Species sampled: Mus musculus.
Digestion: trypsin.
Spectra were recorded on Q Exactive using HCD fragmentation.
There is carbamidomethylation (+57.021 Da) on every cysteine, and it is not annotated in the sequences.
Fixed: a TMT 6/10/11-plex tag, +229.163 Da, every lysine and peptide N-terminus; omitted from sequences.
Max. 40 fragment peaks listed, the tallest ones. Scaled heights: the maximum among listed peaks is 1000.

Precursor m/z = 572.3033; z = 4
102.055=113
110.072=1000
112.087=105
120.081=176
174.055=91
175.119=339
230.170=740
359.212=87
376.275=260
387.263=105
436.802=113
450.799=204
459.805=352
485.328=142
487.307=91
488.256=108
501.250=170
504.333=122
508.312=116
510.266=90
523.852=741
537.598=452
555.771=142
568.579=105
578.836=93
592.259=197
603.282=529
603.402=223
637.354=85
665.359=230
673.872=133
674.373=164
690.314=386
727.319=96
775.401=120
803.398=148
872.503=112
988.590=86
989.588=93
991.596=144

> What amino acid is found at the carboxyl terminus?
Lysine [K].

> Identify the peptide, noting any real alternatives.
EEDSLHW[Trp->Kynurenin]QRPGDVQK
Probability correct: 90%

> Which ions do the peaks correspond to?
102.06 is imm(E) | 110.07 is imm(H) | 112.09 is imm(R-17) | 230.17 is cleaved tag | 359.21 is b1 | 376.28 is y1 | 487.31 is y2-17 | 488.26 is b2 | 504.33 is y2 | 578.84 is y8^2+ | 603.28 is b3 | 603.40 is y3 | 665.36 is y9-17^2+ | 673.87 is y9^2+ | 674.37 is y9^2+ M+1 | 690.31 is b4 | 775.40 is a5 | 803.40 is b5 | 872.50 is y6

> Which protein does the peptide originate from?
Pregnancy zone protein (Pzp, Q61838), residues 1189 to 1203.